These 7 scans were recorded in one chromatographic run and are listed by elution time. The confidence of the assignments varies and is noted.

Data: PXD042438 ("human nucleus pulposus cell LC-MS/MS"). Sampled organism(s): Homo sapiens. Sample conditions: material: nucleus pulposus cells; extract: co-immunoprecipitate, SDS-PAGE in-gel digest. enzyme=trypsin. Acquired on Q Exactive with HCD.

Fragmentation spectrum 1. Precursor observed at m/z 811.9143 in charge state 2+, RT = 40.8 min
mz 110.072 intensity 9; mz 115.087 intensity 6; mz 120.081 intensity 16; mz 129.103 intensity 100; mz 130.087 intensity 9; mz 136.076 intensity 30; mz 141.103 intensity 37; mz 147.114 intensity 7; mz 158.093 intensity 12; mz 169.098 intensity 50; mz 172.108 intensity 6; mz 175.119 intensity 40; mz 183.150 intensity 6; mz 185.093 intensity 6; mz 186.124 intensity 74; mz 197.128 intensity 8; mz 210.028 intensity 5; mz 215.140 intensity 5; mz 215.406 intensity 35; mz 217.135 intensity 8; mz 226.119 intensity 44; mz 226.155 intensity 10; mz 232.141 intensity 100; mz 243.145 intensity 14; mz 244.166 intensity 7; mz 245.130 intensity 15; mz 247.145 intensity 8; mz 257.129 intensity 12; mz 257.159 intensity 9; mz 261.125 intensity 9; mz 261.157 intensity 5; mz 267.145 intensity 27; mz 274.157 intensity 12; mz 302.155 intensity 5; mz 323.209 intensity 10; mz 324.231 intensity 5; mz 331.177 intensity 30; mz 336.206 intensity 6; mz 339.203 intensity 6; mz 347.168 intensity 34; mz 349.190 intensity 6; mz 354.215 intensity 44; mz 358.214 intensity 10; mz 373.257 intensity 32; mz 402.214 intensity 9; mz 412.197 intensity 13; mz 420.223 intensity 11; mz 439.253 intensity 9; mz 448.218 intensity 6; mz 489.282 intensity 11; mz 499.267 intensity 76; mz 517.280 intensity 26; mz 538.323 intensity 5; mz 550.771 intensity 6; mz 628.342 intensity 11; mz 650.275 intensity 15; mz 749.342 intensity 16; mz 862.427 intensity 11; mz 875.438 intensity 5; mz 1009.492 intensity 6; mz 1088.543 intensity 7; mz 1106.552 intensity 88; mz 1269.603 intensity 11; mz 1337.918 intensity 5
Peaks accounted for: 120.081 = imm. F, 136.076 = imm. Y, 141.103 = a2, 158.093 = y1-NH3, 169.098 = b2, 175.119 = y1, 186.124 = internal GK, 217.135 = internal PF-CO, 226.119 = b3, 232.141 = y2, 245.130 = internal PF, 261.125 = internal YP, 336.206 = b4-H2O, 347.168 = y3, 349.190 = internal GKY, 354.215 = b4, 358.214 = internal PFI, 420.223 = internal AGKY, 489.282 = a5, 499.267 = b5-H2O, 517.280 = b5, 650.275 = y6, 749.342 = y7, 862.427 = y8, 1009.492 = y9, 1088.543 = y10-H2O, 1106.552 = y10, 1269.603 = y11
Candidate sequences:
1. PAGKYPFIVTSDDGR	confident, 99%
Order not fixed by the main ion series: P1-A2, T10-D12

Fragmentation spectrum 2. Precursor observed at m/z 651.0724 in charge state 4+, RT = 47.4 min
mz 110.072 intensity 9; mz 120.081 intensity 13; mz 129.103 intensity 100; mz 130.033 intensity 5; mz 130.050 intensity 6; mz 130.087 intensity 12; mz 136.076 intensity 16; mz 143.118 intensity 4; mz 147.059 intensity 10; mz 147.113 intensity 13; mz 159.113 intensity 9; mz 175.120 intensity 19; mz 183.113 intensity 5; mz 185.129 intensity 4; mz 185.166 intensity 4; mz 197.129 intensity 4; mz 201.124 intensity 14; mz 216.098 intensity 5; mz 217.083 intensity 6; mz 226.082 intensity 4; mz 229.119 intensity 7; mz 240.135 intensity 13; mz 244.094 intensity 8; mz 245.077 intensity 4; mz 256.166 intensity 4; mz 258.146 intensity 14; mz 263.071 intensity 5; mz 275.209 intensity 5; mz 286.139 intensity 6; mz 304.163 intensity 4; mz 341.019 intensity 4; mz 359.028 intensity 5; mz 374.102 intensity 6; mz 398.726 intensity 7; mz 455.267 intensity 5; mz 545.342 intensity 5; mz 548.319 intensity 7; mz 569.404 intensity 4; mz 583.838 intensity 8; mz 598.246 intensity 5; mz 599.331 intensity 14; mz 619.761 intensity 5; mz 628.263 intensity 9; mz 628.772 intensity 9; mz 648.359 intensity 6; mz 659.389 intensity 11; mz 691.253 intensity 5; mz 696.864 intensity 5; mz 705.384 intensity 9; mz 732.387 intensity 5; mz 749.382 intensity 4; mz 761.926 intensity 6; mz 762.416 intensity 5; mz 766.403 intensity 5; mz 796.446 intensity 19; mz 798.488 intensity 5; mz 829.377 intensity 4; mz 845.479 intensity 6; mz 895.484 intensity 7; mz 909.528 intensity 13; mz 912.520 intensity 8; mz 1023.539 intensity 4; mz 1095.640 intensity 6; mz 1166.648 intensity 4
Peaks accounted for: none
Candidate sequences: none found

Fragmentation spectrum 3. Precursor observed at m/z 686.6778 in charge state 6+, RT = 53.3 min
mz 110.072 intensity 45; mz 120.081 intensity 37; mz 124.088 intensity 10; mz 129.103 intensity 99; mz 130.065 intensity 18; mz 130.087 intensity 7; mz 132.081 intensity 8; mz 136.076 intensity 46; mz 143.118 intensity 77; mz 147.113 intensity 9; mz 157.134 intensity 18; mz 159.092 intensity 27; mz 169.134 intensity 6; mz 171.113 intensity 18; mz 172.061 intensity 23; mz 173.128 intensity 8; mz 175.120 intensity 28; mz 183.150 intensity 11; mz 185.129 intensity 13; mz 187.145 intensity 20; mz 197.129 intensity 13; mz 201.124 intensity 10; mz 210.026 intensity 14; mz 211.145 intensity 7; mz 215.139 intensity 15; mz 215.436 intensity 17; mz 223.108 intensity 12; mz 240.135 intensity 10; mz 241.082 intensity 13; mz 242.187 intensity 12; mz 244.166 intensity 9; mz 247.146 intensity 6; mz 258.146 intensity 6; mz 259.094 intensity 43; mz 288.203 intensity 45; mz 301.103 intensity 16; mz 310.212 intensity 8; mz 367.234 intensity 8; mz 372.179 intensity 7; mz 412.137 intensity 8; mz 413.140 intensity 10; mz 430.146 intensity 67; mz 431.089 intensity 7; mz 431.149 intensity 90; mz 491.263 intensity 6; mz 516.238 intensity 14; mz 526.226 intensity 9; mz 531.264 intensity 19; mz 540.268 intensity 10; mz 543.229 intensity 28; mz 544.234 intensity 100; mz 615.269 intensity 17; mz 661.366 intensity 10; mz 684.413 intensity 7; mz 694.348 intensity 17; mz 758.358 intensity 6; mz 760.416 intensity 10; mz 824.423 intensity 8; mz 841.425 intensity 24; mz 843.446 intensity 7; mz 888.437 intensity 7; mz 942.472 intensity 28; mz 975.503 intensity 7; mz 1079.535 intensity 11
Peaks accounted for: 110.072 = imm. H, 120.081 = imm. F, 136.076 = imm. Y, 143.118 = a2, 159.092 = imm. W, 171.113 = b2, 175.120 = y1, 288.203 = y2, 367.234 = b4-H2O, 531.264 = y8-H2O++, 540.268 = y8++, 694.348 = y5, 841.425 = y6, 942.472 = y7, 1079.535 = y8
Candidate sequences:
1. GILTLKYPMEHGIITNWDD[Methyl]MEKIWHHTFYNELR	doubtful, 10%
2. GILTLKYPMEHGIITNWD[Methyl]DMEKIWHHTFYNELR	doubtful, 10%
3. GILTLKYPME[Methyl]HGIITNWDDMEKIWHHTFYNELR	doubtful, 5%
4. GILTLKYPMEHGIITNWDDME[Methyl]KIWHHTFYNELR	doubtful, 5%

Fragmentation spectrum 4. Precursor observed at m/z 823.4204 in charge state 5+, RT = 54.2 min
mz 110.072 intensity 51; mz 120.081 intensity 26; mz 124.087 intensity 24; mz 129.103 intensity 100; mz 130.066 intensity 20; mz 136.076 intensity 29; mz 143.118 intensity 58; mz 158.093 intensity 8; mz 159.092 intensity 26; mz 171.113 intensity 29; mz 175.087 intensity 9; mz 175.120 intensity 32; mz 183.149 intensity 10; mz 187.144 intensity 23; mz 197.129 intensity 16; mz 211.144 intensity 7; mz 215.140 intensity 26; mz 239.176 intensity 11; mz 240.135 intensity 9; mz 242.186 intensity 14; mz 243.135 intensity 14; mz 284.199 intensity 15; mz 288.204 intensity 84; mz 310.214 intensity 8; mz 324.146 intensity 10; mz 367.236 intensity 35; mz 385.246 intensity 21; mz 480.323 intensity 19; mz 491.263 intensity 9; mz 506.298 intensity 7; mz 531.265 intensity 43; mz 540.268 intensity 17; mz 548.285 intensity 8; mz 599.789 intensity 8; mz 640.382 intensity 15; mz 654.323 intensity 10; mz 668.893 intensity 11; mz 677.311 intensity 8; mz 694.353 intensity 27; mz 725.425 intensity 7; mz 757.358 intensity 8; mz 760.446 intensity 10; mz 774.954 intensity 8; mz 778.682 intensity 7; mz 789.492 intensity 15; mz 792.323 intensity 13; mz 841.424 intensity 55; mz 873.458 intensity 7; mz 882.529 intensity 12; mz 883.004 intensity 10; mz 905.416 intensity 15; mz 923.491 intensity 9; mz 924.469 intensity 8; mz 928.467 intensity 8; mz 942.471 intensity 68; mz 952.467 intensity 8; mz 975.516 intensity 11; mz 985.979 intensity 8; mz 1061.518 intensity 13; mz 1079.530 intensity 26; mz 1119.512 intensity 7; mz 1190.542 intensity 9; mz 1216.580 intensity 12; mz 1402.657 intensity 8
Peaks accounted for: 110.072 = imm. H, 120.081 = imm. F, 136.076 = imm. Y, 143.118 = a2, 158.093 = y1-NH3, 159.092 = imm. W, 171.113 = b2, 175.120 = y1, 183.149 = internal PI-CO, 187.144 = internal LT-CO, 197.129 = internal LT-H2O, 211.144 = internal PI, 215.140 = internal LT, 242.186 = internal LK, 243.135 = internal EL, 284.199 = b3, 288.204 = y2, 324.146 = internal WH, 367.236 = b4-H2O, 385.246 = b4, 480.323 = b5-H2O, 491.263 = internal PIE[Methyl]H, 506.298 = internal TLKY, 531.265 = y8-H2O++, 540.268 = y8++, 548.285 = internal PIE[Methyl]HG, 599.789 = y9-H2O++, 640.382 = b11++, 668.893 = b12++, 694.353 = y5, 725.425 = b13++, 789.492 = b7, 841.424 = y6, 924.469 = y7-H2O, 942.471 = y7, 1061.518 = y8-H2O, 1079.530 = y8, 1216.580 = y9, 1402.657 = y10
Candidate sequences:
1. GILTLKYPIE[Methyl]HGIITNWDDM[Oxidation]EKIWHHTFYNELR	doubtful, 30%

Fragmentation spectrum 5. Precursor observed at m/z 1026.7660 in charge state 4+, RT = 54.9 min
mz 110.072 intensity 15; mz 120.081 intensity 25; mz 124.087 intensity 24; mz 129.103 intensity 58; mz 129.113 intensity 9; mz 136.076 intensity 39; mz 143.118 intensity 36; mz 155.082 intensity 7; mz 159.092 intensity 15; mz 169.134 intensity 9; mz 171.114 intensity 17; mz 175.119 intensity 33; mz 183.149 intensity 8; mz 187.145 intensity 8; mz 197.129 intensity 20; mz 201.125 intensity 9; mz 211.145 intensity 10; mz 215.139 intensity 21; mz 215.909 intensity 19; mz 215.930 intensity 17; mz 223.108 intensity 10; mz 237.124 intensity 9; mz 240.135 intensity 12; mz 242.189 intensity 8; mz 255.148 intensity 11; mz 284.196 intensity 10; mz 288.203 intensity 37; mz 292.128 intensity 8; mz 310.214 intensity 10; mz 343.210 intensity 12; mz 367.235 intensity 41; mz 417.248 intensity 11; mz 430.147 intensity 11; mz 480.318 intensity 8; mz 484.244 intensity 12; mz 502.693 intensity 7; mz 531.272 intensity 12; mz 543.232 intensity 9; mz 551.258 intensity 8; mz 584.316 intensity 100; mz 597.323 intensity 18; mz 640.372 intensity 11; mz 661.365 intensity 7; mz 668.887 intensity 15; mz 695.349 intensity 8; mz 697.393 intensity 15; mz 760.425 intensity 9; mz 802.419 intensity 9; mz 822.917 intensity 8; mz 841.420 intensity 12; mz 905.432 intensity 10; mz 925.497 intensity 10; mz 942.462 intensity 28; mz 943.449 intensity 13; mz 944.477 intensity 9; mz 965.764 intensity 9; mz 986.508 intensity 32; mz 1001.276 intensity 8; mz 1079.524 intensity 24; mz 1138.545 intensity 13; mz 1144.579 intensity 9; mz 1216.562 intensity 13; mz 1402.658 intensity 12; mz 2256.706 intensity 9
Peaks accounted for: 110.072 = imm. H, 120.081 = imm. F, 129.113 = imm. R, 136.076 = imm. Y, 143.118 = a2, 159.092 = imm. W, 171.114 = b2, 175.119 = y1, 284.196 = b3, 288.203 = y2, 367.235 = b4-H2O, 417.248 = y3, 480.318 = b5-H2O, 841.420 = y6, 942.462 = y7, 943.449 = y14-H2O++, 1079.524 = y8, 1402.658 = y10
Candidate sequences:
1. GILTLKYPMEHGIITNWDDMEKIWHHTFYNELR picked at isotope +3	fairly confident, 85%
Order not fixed by the main ion series: G1-I2, T4-I23, W24-H25, F28-N30

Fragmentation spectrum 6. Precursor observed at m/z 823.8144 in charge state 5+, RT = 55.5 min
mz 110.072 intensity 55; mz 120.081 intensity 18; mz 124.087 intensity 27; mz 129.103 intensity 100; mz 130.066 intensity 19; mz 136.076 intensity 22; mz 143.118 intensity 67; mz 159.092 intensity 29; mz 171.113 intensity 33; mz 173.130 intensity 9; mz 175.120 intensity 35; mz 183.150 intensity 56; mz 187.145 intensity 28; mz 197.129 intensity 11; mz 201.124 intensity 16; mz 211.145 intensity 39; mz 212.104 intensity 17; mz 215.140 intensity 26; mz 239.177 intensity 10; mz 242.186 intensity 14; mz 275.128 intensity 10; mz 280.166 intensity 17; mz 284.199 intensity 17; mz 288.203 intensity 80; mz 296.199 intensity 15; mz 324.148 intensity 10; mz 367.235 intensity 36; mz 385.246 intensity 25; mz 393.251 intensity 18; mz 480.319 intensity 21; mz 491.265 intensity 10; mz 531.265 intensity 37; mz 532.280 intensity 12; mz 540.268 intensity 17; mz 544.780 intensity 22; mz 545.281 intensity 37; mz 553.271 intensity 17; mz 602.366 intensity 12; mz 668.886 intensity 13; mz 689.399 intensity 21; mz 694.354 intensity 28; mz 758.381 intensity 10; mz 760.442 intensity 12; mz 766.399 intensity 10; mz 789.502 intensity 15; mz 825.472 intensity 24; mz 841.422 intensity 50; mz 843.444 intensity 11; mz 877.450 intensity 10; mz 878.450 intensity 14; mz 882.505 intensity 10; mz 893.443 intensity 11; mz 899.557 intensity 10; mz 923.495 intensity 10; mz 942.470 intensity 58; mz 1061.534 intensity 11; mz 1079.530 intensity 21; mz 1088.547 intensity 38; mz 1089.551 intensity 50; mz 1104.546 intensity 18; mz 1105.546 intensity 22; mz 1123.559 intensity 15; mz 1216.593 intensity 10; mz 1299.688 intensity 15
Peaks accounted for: 110.072 = imm. H, 120.081 = imm. F, 136.076 = imm. Y, 143.118 = a2, 159.092 = imm. W, 171.113 = b2, 175.120 = y1, 187.145 = internal LT-CO, 197.129 = internal LT-H2O, 215.140 = internal LT, 242.186 = internal LK, 275.128 = internal HH, 284.199 = b3, 288.203 = y2, 324.148 = internal WH, 367.235 = b4-H2O, 385.246 = b4, 480.319 = b5-H2O, 531.265 = y8-H2O++, 540.268 = y8++, 694.354 = y5, 758.381 = y11++, 841.422 = y6, 942.470 = y7, 1079.530 = y8, 1216.593 = y9
Candidate sequences:
1. GILTLKYPMEHGIITNWD[Methyl]DMEKIWHHTFYNELR	doubtful, 10%
2. GILTLKYPMEHGIITNWDD[Methyl]MEKIWHHTFYNELR	doubtful, 10%
3. GILTLKYPME[Methyl]HGIITNWDDMEKIWHHTFYNELR	doubtful, 5%
4. GILTLKYPMEHGIITNWDDME[Methyl]KIWHHTFYNELR	doubtful, 5%

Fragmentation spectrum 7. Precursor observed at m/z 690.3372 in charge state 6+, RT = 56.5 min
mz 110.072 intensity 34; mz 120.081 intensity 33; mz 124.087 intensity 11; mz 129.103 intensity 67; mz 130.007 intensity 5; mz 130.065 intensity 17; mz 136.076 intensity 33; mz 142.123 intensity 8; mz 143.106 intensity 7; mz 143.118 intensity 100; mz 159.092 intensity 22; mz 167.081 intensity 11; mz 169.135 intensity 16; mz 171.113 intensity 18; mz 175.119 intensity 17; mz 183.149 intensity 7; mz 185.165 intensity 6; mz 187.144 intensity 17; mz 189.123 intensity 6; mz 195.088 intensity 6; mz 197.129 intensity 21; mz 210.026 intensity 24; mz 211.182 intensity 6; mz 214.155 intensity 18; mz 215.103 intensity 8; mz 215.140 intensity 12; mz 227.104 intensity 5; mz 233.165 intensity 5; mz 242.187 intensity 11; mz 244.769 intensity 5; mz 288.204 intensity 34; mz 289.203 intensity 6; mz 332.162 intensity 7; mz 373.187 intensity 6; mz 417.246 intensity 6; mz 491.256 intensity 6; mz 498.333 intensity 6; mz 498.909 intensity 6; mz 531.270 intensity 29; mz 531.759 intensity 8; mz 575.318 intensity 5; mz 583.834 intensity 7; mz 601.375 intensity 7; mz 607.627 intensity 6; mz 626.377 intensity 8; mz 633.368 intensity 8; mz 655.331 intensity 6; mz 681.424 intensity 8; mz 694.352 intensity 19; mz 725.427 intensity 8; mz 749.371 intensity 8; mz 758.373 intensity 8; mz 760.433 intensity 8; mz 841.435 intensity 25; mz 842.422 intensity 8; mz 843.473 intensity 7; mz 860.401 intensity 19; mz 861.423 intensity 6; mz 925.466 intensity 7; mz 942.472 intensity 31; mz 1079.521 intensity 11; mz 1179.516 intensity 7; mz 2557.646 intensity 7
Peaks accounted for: 110.072 = imm. H, 120.081 = imm. F, 136.076 = imm. Y, 159.092 = imm. W, 175.119 = y1, 288.204 = y2, 417.246 = y3, 491.256 = b13+++, 531.270 = y8-H2O++, 531.759 = y8-NH3++, 626.377 = b6-H2O, 694.352 = y5, 749.371 = y11-H2O++, 758.373 = y11++, 942.472 = y7, 1079.521 = y8
Candidate sequences:
1. GMLTLKYPMEHGIITNWDDM[Oxidation]EKIWHHTFYNELR picked at isotope +2	doubtful, 35%
2. GMLTLKYPM[Oxidation]EHGIITNWDDMEKIWHHTFYNELR picked at isotope +2	doubtful, 30%
3. GM[Oxidation]LTLKYPMEHGIITNWDDMEKIWHHTFYNELR picked at isotope +2	doubtful, 20%